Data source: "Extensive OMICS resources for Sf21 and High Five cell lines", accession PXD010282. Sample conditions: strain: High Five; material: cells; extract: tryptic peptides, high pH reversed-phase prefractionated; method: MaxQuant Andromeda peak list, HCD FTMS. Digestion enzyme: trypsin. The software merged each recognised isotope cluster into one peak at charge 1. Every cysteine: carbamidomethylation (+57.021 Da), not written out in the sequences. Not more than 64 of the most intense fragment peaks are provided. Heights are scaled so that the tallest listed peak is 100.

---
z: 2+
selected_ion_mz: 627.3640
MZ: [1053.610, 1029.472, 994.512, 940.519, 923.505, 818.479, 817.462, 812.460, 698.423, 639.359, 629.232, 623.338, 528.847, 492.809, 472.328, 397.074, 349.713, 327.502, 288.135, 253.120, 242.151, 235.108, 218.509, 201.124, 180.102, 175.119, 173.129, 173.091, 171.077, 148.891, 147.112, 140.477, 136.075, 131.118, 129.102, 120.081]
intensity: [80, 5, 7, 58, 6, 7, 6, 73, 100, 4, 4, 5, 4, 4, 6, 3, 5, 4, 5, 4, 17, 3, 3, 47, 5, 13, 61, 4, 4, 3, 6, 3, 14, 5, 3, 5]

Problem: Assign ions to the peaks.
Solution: 175.12 y1 +R, 472.33 y4 +LAL, 698.42 y6 +PE, 349.71 y6^2+, 812.46 y7 +N, 940.52 y8 +Q, 1053.61 y9 +L, 201.12 b2 +TV, 923.51 y8-NH3, 173.13 a2, 242.15 internal-LQ

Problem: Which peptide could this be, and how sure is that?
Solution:
#1 TVLQNPELALR (99%)